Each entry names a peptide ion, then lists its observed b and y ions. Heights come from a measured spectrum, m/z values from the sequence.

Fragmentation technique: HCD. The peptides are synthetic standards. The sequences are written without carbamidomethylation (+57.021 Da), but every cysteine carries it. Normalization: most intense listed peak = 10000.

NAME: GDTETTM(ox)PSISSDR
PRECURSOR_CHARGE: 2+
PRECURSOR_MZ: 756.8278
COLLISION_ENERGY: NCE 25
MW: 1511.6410
Peak m/z | Height | annotation
761.379 | 10000 | y7
1009.462 | 1899 | y9
464.210 | 1700 | y4
908.414 | 1700 | y8
1110.510 | 1700 | y10
752.277 | 1400 | b7
504.194 | 500 | b5
274.103 | 400 | b3
377.178 | 400 | y3
555.758 | 400 | y10^2
605.241 | 400 | b6
670.804 | 400 | y12^2
175.119 | 300 | y1
403.146 | 300 | b4
454.711 | 200 | y8^2
577.294 | 200 | y5
620.280 | 200 | y11^2
664.326 | 200 | y6
1049.446 | 200 | b10
1239.552 | 200 | y11
290.146 | 100 | y2
505.235 | 100 | y9^2
//

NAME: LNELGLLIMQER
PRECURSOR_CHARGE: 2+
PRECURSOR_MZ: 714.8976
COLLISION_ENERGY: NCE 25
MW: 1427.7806
Peak m/z | Height | annotation
959.534 | 10000 | y8
789.429 | 6802 | y6
357.177 | 6699 | b3
676.345 | 6699 | y5
563.261 | 5498 | y4
228.134 | 3601 | b2
1072.618 | 3000 | y9
902.513 | 2200 | y7
470.261 | 2100 | b4
432.220 | 1899 | y3
1201.661 | 1899 | y10
640.366 | 1700 | b6
753.451 | 1300 | b7
527.282 | 1200 | b5
304.162 | 800 | y2
866.535 | 700 | b8
175.119 | 600 | y1
601.334 | 500 | y10^2
658.356 | 300 | y11^2
536.813 | 200 | y9^2
997.575 | 200 | b9
1315.704 | 200 | y11
1125.634 | 100 | b10
//

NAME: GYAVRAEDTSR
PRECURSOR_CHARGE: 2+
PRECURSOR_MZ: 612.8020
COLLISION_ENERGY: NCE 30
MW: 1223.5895
Peak m/z | Height | annotation
363.199 | 10000 | y3
862.405 | 8198 | b8
175.119 | 2100 | y1
678.305 | 2100 | y6
292.129 | 1801 | b3
547.299 | 1600 | b5
221.092 | 1100 | b2
478.226 | 1000 | y4
747.378 | 1000 | b7
1050.485 | 800 | b10
963.453 | 700 | b9
607.268 | 400 | y5
262.151 | 300 | y2
391.198 | 300 | b4
502.760 | 300 | y9^2
467.241 | 200 | y8^2
//

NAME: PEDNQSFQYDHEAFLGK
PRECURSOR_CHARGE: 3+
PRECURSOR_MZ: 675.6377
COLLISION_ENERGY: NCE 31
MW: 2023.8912
Peak m/z | Height | annotation
204.134 | 10000 | y2
227.103 | 5498 | b2
147.113 | 3999 | y1
317.218 | 3999 | y3
899.905 | 3601 | y15^2
781.313 | 3301 | b13^2
342.130 | 3201 | b3
1079.516 | 3101 | y9
721.341 | 3000 | y12^2
916.452 | 2600 | y8
964.427 | 2600 | y16^2
401.216 | 2500 | y7^2
535.324 | 2400 | y5
745.795 | 2400 | b12^2
801.425 | 2300 | y7
584.231 | 2200 | b5
664.366 | 2100 | y6
456.173 | 2000 | b4
464.287 | 1899 | y4
671.263 | 1899 | b6
677.825 | 1700 | y11^2
842.392 | 1600 | y14^2
854.847 | 1500 | b14^2
1207.574 | 1500 | y10
540.261 | 1400 | y9^2
458.730 | 1000 | y8^2
681.273 | 900 | b11^2
1354.643 | 900 | y11
1441.675 | 900 | y12
604.291 | 800 | y10^2
785.370 | 800 | y13^2
946.390 | 700 | b8
1224.480 | 700 | b10
818.332 | 500 | b7
911.389 | 300 | b15^2
939.900 | 300 | b16^2
//

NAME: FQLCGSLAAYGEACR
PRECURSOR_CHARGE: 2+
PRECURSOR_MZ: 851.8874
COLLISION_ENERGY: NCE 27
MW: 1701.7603
Peak m/z | Height | annotation
276.134 | 10000 | b2
897.388 | 8301 | y8
1314.557 | 7900 | y12
1427.641 | 6899 | y13
1154.526 | 6602 | y11
826.351 | 6099 | y7
755.314 | 4099 | y6
592.251 | 3701 | y5
1010.472 | 2900 | y9
389.218 | 2500 | b3
1097.504 | 1700 | y10
406.187 | 1400 | y3
714.324 | 1400 | y13^2
806.387 | 900 | b7
549.249 | 800 | b4
175.119 | 400 | y1
335.150 | 400 | y2
693.302 | 300 | b6
877.424 | 300 | b8
535.229 | 200 | y4
657.782 | 200 | y12^2
//

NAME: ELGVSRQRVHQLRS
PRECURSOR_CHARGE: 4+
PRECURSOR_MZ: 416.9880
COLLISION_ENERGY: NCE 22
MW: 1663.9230
Peak m/z | Height | annotation
474.939 | 10000 | y12^3
422.909 | 2708 | y10^3
512.634 | 833 | y13^3
455.932 | 417 | y11^3
252.150 | 208 | y4^2
503.294 | 208 | y4
//

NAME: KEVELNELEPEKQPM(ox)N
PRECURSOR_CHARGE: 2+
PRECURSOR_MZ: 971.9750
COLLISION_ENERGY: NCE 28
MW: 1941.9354
Peak m/z | Height | annotation
377.149 | 10000 | y3
1084.552 | 6001 | b9
859.398 | 4199 | y7
1566.801 | 2900 | b13
955.509 | 1899 | b8
842.425 | 1300 | b7
599.340 | 1200 | b5
783.904 | 1000 | b13^2
633.302 | 900 | y5
1438.742 | 900 | b12
905.948 | 800 | b15^2
988.440 | 800 | y8
1310.647 | 800 | b11
357.213 | 700 | b3
505.208 | 600 | y4
1101.525 | 600 | y9
1344.610 | 600 | y11
1457.694 | 600 | y12
713.383 | 500 | b6
258.145 | 400 | b2
280.096 | 400 | y2
//

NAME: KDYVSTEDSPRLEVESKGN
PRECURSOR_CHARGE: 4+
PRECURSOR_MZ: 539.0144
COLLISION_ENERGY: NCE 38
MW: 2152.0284
Peak m/z | Height | annotation
407.193 | 10000 | b3
506.261 | 9199 | b4
244.129 | 8799 | b2
405.209 | 8398 | y4
665.833 | 7598 | y12^2
564.804 | 6802 | y10^2
318.177 | 6401 | y3
608.320 | 6001 | y11^2
133.061 | 4800 | y1
534.252 | 4399 | y5
593.293 | 3201 | b5
190.082 | 2800 | y2
694.341 | 2800 | b6
730.355 | 2400 | y13^2
633.320 | 2000 | y6
655.325 | 1600 | b17^3
760.865 | 1200 | b13^2
639.802 | 800 | b11^2
938.410 | 800 | b8
297.150 | 400 | b5^2
438.227 | 400 | y8^2
762.363 | 400 | y7
780.879 | 400 | y14^2
823.383 | 400 | b7
//

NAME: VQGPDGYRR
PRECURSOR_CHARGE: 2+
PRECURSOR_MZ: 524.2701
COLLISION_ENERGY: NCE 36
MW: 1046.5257
Peak m/z | Height | annotation
276.156 | 10000 | y4^2
410.707 | 6602 | y7^2
551.305 | 6499 | y4
175.119 | 6099 | y1
228.134 | 5498 | b2
474.736 | 4800 | y8^2
820.406 | 2600 | y7
382.196 | 2100 | y6^2
285.156 | 1400 | b3
873.421 | 1400 | b8
497.235 | 800 | b5
763.385 | 700 | y6
666.332 | 200 | y5
//

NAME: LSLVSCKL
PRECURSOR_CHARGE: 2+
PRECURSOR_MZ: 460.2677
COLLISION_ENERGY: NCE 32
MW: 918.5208
Peak m/z | Height | annotation
507.260 | 10000 | y4
806.444 | 7100 | y7
606.328 | 6899 | y5
260.197 | 5498 | y2
201.123 | 5298 | b2
719.412 | 5200 | y6
420.228 | 2900 | y3
132.102 | 1200 | y1
788.433 | 1100 | b7
314.207 | 800 | b3
360.210 | 300 | y6^2
//

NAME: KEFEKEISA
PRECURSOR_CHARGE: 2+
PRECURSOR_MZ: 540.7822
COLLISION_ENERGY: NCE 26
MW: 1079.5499
Peak m/z | Height | annotation
177.087 | 10000 | y2
452.742 | 6703 | b7^2
496.258 | 5175 | b8^2
823.420 | 4236 | y7
952.462 | 3883 | y8
904.477 | 3765 | b7
534.256 | 2941 | b4
258.145 | 1647 | b2
547.309 | 1647 | y5
791.393 | 1647 | b6
405.213 | 1294 | b3
662.351 | 1294 | b5
290.171 | 1176 | y3
396.200 | 1059 | b6^2
676.351 | 941 | y6
419.214 | 353 | y4
991.509 | 118 | b8
//